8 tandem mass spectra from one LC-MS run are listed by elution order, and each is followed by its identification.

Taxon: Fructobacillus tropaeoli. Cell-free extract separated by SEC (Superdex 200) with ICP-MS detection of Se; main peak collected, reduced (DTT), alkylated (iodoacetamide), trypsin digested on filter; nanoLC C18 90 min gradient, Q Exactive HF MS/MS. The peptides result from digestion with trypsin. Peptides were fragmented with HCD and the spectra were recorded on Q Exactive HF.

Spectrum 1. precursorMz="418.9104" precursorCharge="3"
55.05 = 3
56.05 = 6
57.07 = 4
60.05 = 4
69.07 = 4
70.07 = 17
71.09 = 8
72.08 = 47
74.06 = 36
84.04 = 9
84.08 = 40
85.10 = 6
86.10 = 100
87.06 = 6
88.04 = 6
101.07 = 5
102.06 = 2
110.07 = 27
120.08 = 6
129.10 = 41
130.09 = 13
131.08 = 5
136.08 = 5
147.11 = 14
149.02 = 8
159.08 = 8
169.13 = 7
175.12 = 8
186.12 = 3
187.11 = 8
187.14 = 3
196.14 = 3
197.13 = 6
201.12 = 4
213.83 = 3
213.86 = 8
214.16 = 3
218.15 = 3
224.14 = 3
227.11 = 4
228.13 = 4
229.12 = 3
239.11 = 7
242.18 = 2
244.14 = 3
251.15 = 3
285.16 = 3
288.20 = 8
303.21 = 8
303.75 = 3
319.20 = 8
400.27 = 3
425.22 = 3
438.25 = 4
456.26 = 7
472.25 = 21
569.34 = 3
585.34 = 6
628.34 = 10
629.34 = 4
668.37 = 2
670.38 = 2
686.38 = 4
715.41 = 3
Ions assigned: 60.05 (a1), 74.06 (y1^2+), 84.08 (immonium K-NH3), 86.10 (immonium L/I), 88.04 (immonium D), 110.07 (immonium H), 129.10 (y1-H2O), 130.09 (y1-NH3), 147.11 (y1), 201.12 (y2-NH3), 218.15 (y2), 227.11 (b2-NH3), 229.12 (internal-ID), 239.11 (internal-HT), 244.14 (b2), 251.15 (internal-LH), 319.20 (y3), 438.25 (y4-H2O), 456.26 (y4), 472.25 (b4), 569.34 (y5), 585.34 (b5), 668.37 (b6-H2O), 670.38 (y6), 686.38 (b6)
Ranked matches:
1. SRIDLTLHTAK - high, 90%
Molecular formula: C54H95N17O17
Theoretical neutral mass: 1253.7092 Da
Matched intensity: 59%

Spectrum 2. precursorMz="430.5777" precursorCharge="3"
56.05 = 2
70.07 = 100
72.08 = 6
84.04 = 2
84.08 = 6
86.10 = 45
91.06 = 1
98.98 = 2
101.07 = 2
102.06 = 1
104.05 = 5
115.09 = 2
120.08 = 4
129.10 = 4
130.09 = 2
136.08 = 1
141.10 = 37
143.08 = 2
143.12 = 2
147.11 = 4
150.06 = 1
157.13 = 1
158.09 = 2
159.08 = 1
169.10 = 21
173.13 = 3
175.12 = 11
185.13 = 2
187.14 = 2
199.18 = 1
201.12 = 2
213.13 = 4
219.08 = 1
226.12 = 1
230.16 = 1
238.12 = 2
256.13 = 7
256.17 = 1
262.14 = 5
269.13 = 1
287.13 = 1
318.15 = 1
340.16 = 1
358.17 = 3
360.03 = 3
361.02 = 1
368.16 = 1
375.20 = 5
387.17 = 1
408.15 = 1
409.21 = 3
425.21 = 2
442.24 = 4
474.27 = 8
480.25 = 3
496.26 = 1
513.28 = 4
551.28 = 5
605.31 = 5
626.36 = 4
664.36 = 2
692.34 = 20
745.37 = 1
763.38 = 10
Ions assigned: 84.08 (immonium K-NH3), 86.10 (immonium L/I), 120.08 (b3-H2O^2+), 129.10 (y1-H2O), 130.09 (y1-NH3), 147.11 (y1), 169.10 (b2-NH3), 256.17 (internal-AAL), 262.14 (y2), 409.21 (y3), 425.21 (b5-NH3), 442.24 (b5), 480.25 (y4), 513.28 (b6), 551.28 (y5), 626.36 (b7), 664.36 (y6)
Ranked matches:
1. KGANAALLAAFDK - very high, 99%
Molecular formula: C58H96N16O17
Theoretical neutral mass: 1288.7139 Da
Matched intensity: 31%

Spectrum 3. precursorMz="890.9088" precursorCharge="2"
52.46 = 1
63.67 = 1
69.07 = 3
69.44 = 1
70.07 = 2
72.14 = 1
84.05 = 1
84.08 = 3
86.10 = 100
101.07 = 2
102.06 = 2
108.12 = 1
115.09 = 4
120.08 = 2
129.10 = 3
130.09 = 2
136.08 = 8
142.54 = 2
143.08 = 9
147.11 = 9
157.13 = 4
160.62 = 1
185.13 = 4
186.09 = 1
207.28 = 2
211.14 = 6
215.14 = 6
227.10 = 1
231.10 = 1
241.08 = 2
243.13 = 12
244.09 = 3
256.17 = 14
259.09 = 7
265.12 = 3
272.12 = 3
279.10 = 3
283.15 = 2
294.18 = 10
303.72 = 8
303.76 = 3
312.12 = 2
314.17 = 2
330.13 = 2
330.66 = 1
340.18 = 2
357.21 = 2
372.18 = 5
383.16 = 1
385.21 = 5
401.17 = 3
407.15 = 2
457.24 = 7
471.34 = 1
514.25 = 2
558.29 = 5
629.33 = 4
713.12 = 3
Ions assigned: 84.05 (immonium E-H2O), 84.08 (immonium K-NH3), 86.10 (immonium L/I), 101.07 (immonium Q), 102.06 (immonium E), 115.09 (a2), 120.08 (immonium F), 129.10 (y1-H2O), 130.09 (y1-NH3), 136.08 (immonium Y), 143.08 (b2), 147.11 (y1), 157.13 (internal-AI-CO), 185.13 (internal-AI), 215.14 (internal-IE-CO), 231.10 (internal-EE-CO), 241.08 (internal-EE-H2O), 243.13 (internal-IE), 244.09 (internal-DQ), 256.17 (b3), 259.09 (internal-EE), 265.12 (internal-TY), 279.10 (internal-YD), 294.18 (y2), 314.17 (internal-AIE), 357.21 (a4), 372.18 (internal-IEE), 385.21 (b4), 457.24 (y3), 514.25 (b5), 558.29 (y4), 629.33 (y5)
Ranked matches:
1. AAIEEYDQTMATYFK - very high, 99%
Molecular formula: C80H117N17O27S
Theoretical neutral mass: 1779.8026 Da
Matched intensity: 81%

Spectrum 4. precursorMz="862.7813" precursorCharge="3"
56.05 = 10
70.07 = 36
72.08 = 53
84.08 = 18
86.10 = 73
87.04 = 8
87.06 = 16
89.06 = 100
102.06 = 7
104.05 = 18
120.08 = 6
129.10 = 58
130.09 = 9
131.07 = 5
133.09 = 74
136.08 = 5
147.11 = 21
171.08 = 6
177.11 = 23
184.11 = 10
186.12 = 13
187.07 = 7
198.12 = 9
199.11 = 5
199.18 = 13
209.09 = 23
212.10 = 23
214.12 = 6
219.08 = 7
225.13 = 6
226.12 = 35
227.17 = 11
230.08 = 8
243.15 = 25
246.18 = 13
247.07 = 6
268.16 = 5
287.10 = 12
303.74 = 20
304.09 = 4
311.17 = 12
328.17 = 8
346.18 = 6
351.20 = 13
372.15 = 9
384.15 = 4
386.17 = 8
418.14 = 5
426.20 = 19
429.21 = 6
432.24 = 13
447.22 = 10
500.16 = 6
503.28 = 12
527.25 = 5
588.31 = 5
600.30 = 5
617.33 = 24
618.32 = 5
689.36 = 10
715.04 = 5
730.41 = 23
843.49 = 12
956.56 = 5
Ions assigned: 70.07 (immonium P), 72.08 (immonium V), 84.08 (immonium K-NH3), 86.10 (immonium L/I), 87.06 (a1), 102.06 (immonium E), 104.05 (immonium M), 120.08 (immonium F), 129.10 (y1-H2O), 130.09 (y1-NH3), 147.11 (y1), 225.13 (b2-H2O), 226.12 (b2-NH3), 243.15 (b2), 246.18 (y2), 287.10 (internal-GDN), 311.17 (internal-PNV), 328.17 (internal-PTF-H2O), 346.18 (internal-PTF), 386.17 (internal-GDNV), 418.14 (internal-MGDN), 426.20 (internal-PNVD), 432.24 (y4), 447.22 (internal-PTFT), 503.28 (y5), 588.31 (b5), 600.30 (y6-NH3), 617.33 (y6), 689.36 (b6), 730.41 (y7), 843.49 (y8)
Ranked matches:
1. NKPTFTPNVDMGDNVIIINAGEVK - high, 90%
Molecular formula: C113H184N30O37S
Theoretical neutral mass: 2585.3159 Da
Matched intensity: 56%

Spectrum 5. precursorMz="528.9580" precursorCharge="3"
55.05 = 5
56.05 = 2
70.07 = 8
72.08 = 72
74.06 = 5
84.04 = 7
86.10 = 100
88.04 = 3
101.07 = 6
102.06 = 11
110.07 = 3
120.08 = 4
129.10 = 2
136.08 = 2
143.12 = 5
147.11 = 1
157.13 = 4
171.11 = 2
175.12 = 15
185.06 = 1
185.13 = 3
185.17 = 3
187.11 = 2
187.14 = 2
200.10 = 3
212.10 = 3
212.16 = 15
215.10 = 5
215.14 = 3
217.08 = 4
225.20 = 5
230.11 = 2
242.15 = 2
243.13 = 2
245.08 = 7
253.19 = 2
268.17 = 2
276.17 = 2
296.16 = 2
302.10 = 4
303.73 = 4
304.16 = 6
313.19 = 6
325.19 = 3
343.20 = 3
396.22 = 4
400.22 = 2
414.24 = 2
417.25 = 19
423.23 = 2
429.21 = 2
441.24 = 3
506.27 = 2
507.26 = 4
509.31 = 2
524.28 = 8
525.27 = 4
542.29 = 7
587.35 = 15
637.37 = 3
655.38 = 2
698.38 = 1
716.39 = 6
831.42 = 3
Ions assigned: 72.08 (immonium V), 74.06 (immonium T), 84.04 (immonium E-H2O), 86.10 (immonium L/I), 88.04 (immonium D), 101.07 (a1), 102.06 (immonium E), 143.12 (internal-GI-CO), 157.13 (internal-AI-CO), 171.11 (internal-GI), 175.12 (y1), 185.13 (internal-AI), 187.11 (internal-VD-CO), 187.14 (internal-TL-CO), 200.10 (b2), 212.10 (internal-QT-H2O), 215.10 (internal-VD), 215.14 (internal-TL), 217.08 (internal-DE-CO), 230.11 (internal-QT), 242.15 (internal-IQ), 243.13 (internal-LE), 245.08 (internal-DE), 296.16 (b3-NH3), 302.10 (internal-DEG), 304.16 (y2), 313.19 (b3), 325.19 (internal-IQT-H2O), 343.20 (internal-IQT), 400.22 (y3-NH3), 414.24 (internal-AIQT), 417.25 (y3), 423.23 (b4-H2O), 441.24 (b4), 524.28 (b5-H2O), 525.27 (b5-NH3), 542.29 (b5), 587.35 (y5), 637.37 (b6-H2O), 655.38 (b6), 698.38 (y6-H2O), 716.39 (y6), 831.42 (y7)
Ranked matches:
1. QAIQTLVDEGILER - very high, 99%
Molecular formula: C68H117N19O24
Theoretical neutral mass: 1583.8519 Da
Matched intensity: 83%

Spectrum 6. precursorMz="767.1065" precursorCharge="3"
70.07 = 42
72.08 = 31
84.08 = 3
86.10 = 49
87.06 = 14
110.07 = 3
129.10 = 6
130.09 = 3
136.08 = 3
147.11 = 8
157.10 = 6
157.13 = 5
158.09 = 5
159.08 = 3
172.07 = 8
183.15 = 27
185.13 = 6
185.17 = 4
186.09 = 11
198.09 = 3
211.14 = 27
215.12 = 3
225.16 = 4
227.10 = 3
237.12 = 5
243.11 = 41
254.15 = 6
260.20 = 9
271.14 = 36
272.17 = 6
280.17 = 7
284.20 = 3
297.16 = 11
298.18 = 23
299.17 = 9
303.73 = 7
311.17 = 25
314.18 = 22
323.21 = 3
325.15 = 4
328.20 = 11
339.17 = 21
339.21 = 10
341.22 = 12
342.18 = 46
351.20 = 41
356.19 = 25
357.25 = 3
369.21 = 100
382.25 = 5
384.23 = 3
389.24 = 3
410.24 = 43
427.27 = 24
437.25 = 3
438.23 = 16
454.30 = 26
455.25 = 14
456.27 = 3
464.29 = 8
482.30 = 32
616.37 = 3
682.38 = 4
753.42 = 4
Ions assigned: 70.07 (immonium P), 72.08 (immonium V), 84.08 (immonium K-NH3), 86.10 (immonium L/I), 87.06 (immonium N), 110.07 (immonium H), 129.10 (a2), 130.09 (y1-NH3), 147.11 (y1), 157.10 (b2), 243.11 (internal-GNA), 260.20 (y2), 271.14 (b3), 280.17 (internal-PLS-H2O), 298.18 (internal-PLS), 299.17 (internal-NAL), 314.18 (a4), 325.15 (b4-NH3), 342.18 (b4), 356.19 (internal-GNAL), 369.21 (internal-PLSA), 389.24 (y3), 437.25 (b5-H2O), 438.23 (b5-NH3), 482.30 (internal-PLSAI), 616.37 (y5), 682.38 (y12^2+), 753.42 (y6)
Ranked matches:
1. VGNALPLSAIPEGTLIHNIELK - high, 90%
Molecular formula: C104H175N27O31
Theoretical neutral mass: 2298.2947 Da
Matched intensity: 58%

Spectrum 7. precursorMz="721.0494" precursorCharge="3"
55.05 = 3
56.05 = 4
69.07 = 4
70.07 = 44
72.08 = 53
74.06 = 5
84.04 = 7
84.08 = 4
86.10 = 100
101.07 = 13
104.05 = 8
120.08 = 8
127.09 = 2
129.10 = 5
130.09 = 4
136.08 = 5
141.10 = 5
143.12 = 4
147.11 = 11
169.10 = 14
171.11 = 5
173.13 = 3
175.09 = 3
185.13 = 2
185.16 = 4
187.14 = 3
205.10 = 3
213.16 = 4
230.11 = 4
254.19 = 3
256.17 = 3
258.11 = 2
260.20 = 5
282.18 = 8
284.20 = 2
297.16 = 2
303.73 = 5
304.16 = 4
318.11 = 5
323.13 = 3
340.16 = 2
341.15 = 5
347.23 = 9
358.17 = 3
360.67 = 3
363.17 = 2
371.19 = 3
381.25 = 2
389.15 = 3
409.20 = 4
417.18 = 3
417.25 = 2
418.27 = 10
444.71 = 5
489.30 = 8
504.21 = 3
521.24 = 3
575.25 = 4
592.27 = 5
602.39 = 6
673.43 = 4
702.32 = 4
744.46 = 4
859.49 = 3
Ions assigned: 70.07 (immonium P), 72.08 (immonium V), 74.06 (y1^2+), 84.04 (immonium Q-NH3), 84.08 (immonium K-NH3), 86.10 (immonium L/I), 101.07 (a1), 104.05 (immonium M), 129.10 (y1-H2O), 130.09 (y1-NH3), 136.08 (immonium Y), 141.10 (internal-PA-CO), 143.12 (internal-VA-CO), 147.11 (y1), 169.10 (internal-PA), 171.11 (internal-VA), 185.13 (internal-AI), 185.16 (internal-IV-CO), 213.16 (internal-IV), 230.11 (b2), 256.17 (internal-AAL), 258.11 (internal-DAA), 260.20 (y2), 282.18 (internal-PAI), 284.20 (internal-AIV), 297.16 (internal-AQP), 318.11 (internal-AMD), 340.16 (b3-H2O), 341.15 (b3-NH3), 347.23 (y3), 358.17 (b3), 363.17 (internal-QYA), 371.19 (internal-DAAL), 381.25 (internal-PAIV), 389.15 (internal-AMDA), 417.18 (internal-VAMD), 418.27 (y4), 489.30 (y5), 504.21 (b4-NH3), 521.24 (b4), 575.25 (b5-NH3), 592.27 (b5), 602.39 (y6), 673.43 (y7), 702.32 (b6-H2O), 744.46 (y8), 859.49 (y9)
Ranked matches:
1. QTQYAQPAIVAMDAALAASLK - very high, 99%
Molecular formula: C95H157N25O30S
Theoretical neutral mass: 2160.1249 Da
Matched intensity: 87%

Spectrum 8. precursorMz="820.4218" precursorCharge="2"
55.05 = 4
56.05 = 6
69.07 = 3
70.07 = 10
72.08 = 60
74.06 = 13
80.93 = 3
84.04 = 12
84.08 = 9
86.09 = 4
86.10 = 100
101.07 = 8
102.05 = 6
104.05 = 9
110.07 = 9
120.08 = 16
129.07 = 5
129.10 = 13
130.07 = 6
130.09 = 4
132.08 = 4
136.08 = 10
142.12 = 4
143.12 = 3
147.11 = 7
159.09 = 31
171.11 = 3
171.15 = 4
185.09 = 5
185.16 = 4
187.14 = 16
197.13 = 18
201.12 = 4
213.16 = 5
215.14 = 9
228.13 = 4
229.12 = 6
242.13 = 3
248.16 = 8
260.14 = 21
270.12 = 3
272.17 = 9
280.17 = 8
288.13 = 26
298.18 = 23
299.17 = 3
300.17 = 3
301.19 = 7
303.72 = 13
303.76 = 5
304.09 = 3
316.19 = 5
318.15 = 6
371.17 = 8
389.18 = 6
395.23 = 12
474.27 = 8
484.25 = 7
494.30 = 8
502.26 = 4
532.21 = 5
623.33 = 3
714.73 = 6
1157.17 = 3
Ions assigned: 72.08 (immonium V), 74.06 (immonium T), 84.04 (immonium E-H2O), 84.08 (immonium K-NH3), 86.10 (immonium L/I), 102.05 (immonium E), 104.05 (immonium M), 120.08 (immonium F), 129.10 (y1-H2O), 130.09 (y1-NH3), 143.12 (internal-IG-CO), 147.11 (y1), 159.09 (immonium W), 171.11 (internal-IG), 187.14 (a2), 197.13 (b2-H2O), 201.12 (internal-VE-CO), 215.14 (b2), 229.12 (internal-VE), 248.16 (y2), 260.14 (internal-TW-CO), 270.12 (internal-TW-H2O), 272.17 (internal-WI-CO), 288.13 (internal-TW), 298.18 (b3-H2O), 300.17 (internal-WI), 304.09 (internal-GDM), 316.19 (b3), 371.17 (internal-TTW-H2O), 389.18 (internal-TTW), 395.23 (y3), 474.27 (a4), 484.25 (b4-H2O), 494.30 (y4), 502.26 (b4), 623.33 (y5)
Ranked matches:
1. ITTWIGDMVEVFTK - very high, 99%
Molecular formula: C76H118N16O22S
Theoretical neutral mass: 1638.8327 Da
Matched intensity: 75%